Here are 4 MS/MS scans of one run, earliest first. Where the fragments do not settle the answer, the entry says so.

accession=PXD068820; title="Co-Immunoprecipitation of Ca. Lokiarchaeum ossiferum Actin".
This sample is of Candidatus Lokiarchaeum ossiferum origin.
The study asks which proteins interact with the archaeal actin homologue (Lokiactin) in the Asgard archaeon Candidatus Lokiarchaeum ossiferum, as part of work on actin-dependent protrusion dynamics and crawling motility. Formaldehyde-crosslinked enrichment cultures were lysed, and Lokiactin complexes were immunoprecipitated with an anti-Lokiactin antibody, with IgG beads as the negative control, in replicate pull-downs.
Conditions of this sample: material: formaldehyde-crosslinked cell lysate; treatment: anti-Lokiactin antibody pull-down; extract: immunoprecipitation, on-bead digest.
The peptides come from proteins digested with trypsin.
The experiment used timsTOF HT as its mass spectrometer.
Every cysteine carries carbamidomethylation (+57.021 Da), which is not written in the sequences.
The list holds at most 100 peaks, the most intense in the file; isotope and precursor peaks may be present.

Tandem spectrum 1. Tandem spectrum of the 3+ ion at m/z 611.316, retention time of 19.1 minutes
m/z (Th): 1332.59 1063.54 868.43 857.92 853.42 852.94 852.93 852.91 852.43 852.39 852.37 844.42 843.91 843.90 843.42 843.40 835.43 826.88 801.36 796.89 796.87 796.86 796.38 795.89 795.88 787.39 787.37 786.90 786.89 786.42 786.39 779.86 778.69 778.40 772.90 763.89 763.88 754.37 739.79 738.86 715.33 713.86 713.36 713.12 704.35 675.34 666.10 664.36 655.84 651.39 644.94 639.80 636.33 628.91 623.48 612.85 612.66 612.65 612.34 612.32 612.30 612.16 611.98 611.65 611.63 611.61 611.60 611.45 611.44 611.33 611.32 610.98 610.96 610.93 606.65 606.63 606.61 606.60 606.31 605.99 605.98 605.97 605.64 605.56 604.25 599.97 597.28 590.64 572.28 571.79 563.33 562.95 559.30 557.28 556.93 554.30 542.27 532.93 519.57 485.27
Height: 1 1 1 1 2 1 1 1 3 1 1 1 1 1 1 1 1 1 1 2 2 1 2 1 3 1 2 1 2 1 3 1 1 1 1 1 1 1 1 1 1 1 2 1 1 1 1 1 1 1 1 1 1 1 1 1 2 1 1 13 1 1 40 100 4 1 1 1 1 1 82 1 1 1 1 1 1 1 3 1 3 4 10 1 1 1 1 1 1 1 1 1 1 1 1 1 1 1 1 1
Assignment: KLNESQAPK[+14.0157]ADNNFNK
Assignment confidence: fair
Alternative assignments: KLNESQAPKAD[+14.0157]NNFNK [speculative]
Taxon: Staphylococcus aureus; Precursor neutral mass: 1830.926 Da
Annotated peaks, assuming the first: 738.86 [y13²⁺], 795.88 [y14²⁺], 852.43 [y15²⁺], 485.27 [b4], 655.84 [b12²⁺], 786.39 [b14²⁺], 843.42 [b15²⁺], 787.37 [y14-NH3²⁺], 843.90 [y15-NH3²⁺], 554.30 [b5-H2O], 754.37 [b7-NH3], 704.35 [b13-NH3²⁺], 605.64 [precursor-NH3³⁺], 611.32 [precursor³⁺], 605.97 [precursor-NH3³⁺ M+1], 786.89 [b14²⁺ M+1], 786.90 [b14²⁺ M+1], 787.39 [b14²⁺ M+2], 796.38 [y14²⁺ M+1], 796.87 [y14²⁺ M+2], 843.91 [b15²⁺ M+1], 852.93 [y15²⁺ M+1]

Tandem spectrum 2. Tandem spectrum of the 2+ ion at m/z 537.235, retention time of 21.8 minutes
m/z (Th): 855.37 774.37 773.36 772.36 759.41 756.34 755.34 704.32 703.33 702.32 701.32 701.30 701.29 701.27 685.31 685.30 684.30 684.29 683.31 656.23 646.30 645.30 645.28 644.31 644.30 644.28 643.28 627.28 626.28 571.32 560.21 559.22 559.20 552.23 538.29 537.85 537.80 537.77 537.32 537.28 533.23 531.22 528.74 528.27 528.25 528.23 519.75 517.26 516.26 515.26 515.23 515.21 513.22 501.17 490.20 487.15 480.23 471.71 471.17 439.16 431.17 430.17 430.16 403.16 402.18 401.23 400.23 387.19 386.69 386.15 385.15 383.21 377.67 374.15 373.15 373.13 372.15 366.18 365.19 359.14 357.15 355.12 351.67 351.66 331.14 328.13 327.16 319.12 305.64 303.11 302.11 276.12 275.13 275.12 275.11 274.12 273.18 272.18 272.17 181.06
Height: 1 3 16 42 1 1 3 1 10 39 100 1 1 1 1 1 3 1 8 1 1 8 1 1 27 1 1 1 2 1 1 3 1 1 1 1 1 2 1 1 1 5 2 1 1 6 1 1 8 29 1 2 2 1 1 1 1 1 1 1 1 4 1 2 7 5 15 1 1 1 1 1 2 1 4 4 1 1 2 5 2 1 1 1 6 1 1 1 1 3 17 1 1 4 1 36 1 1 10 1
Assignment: N[-17.0265]GFAGEDQPR
Assignment confidence: fair
Alternative assignments: n/a
Precursor neutral mass: 1072.455 Da
Annotated peaks: 272.17 [y2], 400.23 [y3], 515.26 [y4], 644.30 [y5], 701.32 [y6], 772.36 [y7], 302.11 [b3], 373.15 [b4], 430.17 [b5], 559.22 [b6], 383.21 [y3-NH3], 626.28 [y5-H2O], 627.28 [y5-NH3], 683.31 [y6-H2O], 684.30 [y6-NH3], 755.34 [y7-NH3], 377.67 [y7-H2O²⁺], 656.23 [b7-H2O], 274.12 [a3], 402.18 [a5], 531.22 [a6], 528.23 [precursor-H2O²⁺], 355.12 [int(EDQ-H2O)], 373.13 [int(EDQ)], 275.12 [a3 M+1], 276.12 [a3 M+2], 303.11 [b3 M+1], 374.15 [b4 M+1], 401.23 [y3 M+1], 516.26 [y4 M+1], 517.26 [y4 M+2], 645.30 [y5 M+1], 646.30 [y5 M+2], 685.31 [y6-NH3 M+1], 702.32 [y6 M+1], 703.33 [y6 M+2], 756.34 [y7-NH3 M+1], 773.36 [y7 M+1]

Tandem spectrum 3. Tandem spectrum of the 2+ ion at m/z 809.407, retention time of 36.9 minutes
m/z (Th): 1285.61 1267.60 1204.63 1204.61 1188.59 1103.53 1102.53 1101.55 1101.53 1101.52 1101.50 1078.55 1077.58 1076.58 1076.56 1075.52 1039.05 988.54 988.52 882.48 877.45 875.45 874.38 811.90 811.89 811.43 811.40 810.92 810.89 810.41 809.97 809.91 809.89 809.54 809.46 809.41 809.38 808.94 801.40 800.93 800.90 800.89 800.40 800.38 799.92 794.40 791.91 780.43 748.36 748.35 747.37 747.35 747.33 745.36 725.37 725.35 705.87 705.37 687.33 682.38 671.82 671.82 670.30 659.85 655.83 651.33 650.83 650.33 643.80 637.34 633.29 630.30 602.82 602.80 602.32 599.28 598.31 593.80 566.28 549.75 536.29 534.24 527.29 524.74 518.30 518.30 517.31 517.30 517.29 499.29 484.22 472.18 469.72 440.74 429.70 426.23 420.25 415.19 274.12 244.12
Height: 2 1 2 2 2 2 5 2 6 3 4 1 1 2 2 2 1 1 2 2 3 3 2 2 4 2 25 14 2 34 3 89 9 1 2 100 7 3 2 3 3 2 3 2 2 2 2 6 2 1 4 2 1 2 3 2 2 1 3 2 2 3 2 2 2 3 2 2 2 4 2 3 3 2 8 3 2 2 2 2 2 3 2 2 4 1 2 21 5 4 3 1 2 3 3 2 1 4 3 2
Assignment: N[-17.0265]GFIQSLKDDPSVSK
Assignment confidence: fair
Alternative assignments: n/a
Precursor neutral mass: 1616.799 Da
Annotated peaks: 420.25 [y4], 517.30 [y5], 747.35 [y7], 875.45 [y8], 988.54 [y9], 602.32 [y11²⁺], 630.30 [b6], 1101.52 [b10], 1285.61 [b12], 499.29 [y5-H2O], 593.80 [y11-NH3²⁺], 725.37 [b7-H2O], 1267.60 [b12-H2O], 274.12 [a3], 800.40 [precursor-H2O²⁺], 809.41 [precursor²⁺], 518.30 [y5 M+1], 602.82 [y11²⁺ M+1], 748.36 [y7 M+1], 800.90 [precursor-H2O²⁺ M+1], 801.40 [precursor-H2O²⁺ M+2]

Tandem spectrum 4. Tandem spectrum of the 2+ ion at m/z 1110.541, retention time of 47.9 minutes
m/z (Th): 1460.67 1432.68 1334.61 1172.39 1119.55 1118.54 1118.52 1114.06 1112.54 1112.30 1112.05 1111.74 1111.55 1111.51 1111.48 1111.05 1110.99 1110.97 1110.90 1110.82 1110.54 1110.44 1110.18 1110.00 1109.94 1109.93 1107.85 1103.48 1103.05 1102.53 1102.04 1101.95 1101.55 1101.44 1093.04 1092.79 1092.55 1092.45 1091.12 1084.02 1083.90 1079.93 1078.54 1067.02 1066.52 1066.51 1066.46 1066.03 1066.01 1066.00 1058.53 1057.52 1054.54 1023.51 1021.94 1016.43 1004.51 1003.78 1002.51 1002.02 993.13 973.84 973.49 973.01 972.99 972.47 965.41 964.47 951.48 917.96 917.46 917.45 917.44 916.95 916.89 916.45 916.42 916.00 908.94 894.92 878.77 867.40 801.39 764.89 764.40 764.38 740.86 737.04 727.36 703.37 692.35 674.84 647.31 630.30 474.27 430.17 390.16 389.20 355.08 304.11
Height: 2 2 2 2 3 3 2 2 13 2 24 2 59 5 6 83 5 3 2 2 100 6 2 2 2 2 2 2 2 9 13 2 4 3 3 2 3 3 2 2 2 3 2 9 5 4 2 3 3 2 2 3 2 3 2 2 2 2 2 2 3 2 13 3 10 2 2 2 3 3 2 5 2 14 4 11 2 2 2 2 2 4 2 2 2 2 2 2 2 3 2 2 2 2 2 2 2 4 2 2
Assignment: NGFIQSLKDDPSQSTNVLGEA
Assignment confidence: firm
Alternative assignments: n/a
Mods: none; Elemental formula: C94H150N26O36; Bonds covered: 9 of 20; Taxon: Staphylococcus aureus; Precursor neutral mass: 2219.067 Da
Annotated peaks: 389.20 [y4], 703.37 [y7], 1102.53 [y11], 1460.67 [y14], 894.92 [y17²⁺], 951.48 [y18²⁺], 647.31 [b6], 1118.54 [b10], 916.45 [b17²⁺], 972.99 [b18²⁺], 1066.01 [b20²⁺], 801.39 [b15-NH3²⁺], 964.47 [b18-NH3²⁺], 1057.52 [b20-NH3²⁺], 1101.55 [precursor-H2O²⁺], 1102.04 [precursor-NH3²⁺], 1110.54 [precursor²⁺], 916.95 [b17²⁺ M+1], 917.45 [b17²⁺ M+2], 917.96 [b17²⁺ M+3], 973.49 [b18²⁺ M+1], 1066.51 [b20²⁺ M+1]